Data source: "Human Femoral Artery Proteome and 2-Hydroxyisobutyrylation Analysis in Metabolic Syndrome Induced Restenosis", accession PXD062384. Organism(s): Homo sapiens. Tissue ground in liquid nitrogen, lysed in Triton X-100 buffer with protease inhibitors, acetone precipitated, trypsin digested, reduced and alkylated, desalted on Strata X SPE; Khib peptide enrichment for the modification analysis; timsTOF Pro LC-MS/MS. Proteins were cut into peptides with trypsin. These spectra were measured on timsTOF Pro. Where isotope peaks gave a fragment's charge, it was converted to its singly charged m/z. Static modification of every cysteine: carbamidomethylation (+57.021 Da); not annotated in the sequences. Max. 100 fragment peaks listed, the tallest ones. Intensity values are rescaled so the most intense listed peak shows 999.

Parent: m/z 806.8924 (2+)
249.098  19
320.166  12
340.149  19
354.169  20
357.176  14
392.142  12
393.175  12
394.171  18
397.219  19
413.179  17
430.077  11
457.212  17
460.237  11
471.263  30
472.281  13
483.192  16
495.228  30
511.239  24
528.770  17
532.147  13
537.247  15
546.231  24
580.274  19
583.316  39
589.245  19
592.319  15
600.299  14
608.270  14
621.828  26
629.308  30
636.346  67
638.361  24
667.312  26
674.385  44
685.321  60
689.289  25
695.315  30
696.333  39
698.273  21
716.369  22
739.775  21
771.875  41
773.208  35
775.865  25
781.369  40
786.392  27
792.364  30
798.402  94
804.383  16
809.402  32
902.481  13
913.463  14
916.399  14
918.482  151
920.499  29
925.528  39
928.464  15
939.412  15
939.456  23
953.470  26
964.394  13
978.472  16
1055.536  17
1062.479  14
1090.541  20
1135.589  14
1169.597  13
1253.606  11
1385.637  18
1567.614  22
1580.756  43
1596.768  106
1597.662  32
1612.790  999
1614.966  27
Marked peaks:
636.346  y6
918.482  y9
1055.536  y10
1169.597  y11
1385.637  y13
357.176  b3
695.315  b6
792.364  b7
340.149  b3-NH3
667.312  a6
1612.790  prec
What it could be:
1. NLESNHPGQTGGFVR (0.90)
PTMs: none
Error: -3.2 ppm
Cleavages seen: 7 of 14
Protein match: SH3 domain-containing protein 19 (SH3D19, Q5HYK7)
Observed mass: 1611.770 Da